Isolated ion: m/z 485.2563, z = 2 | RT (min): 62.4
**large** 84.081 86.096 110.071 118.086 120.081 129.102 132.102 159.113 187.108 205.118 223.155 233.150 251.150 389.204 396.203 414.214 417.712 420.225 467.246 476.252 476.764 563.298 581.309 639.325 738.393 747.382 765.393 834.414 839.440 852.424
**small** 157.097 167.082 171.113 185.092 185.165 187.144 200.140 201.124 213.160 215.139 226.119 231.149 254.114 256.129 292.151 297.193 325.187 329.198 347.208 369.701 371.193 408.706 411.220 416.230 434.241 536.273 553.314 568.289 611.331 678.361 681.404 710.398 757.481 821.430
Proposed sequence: KAFSFPSSV
P(correct): 99%
Also possible: none
Modifications: none | Chemical formula: C46H68N10O13 | Calculated mass: 968.4967 Da | Precursor error: +1.4 ppm | Backbone bonds with an ion: 7 of 8 | Source protein: Zinc finger protein 878 (ZNF878, C9JN71) | Precursor neutral mass: 968.498 Da
Interpreted peaks:
- imm K-NH3, 84.081
- y1, 118.086
- imm F, 120.081
- y2-H2O, 187.108
- b2, 200.140
- y2, 205.118
- y3, 292.151
- b3-H2O, 329.198
- b3, 347.208
- y4-H2O, 371.193
- y4, 389.204
- b4-H2O, 416.230
- b8-H2O++, 417.712
- b4, 434.241
- precursor-H2O++, 476.252
- y5, 536.273
- a5, 553.314
- b5-H2O, 563.298
- b5, 581.309
- b6, 678.361
- b7-H2O, 747.382
- b7, 765.393
- b8-H2O, 834.414
- b8, 852.424
Probably co-isolated: HLYPGAVTI/2 at m/z 485.77, with y1 132.102, y2 233.150, b2 251.150, b3 414.214, b5 568.289, b6 639.325, b7 738.393, b8 839.440

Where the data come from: Sample origin: Homo sapiens. Sample details: run type: fraction series; strain: SK-N-MC expressing HLA-A*02:01; material: cells; health: Ewing sarcoma; treatment: interferon gamma; dose: 100 IU/mL; time: 24 h; extract: HLA class I peptides (bb7.2 immunoprecipitation); fraction: 1. Data were acquired on peptides that had not been treated with a protease. MS instrument: Orbitrap Fusion | fragmentation: HCD.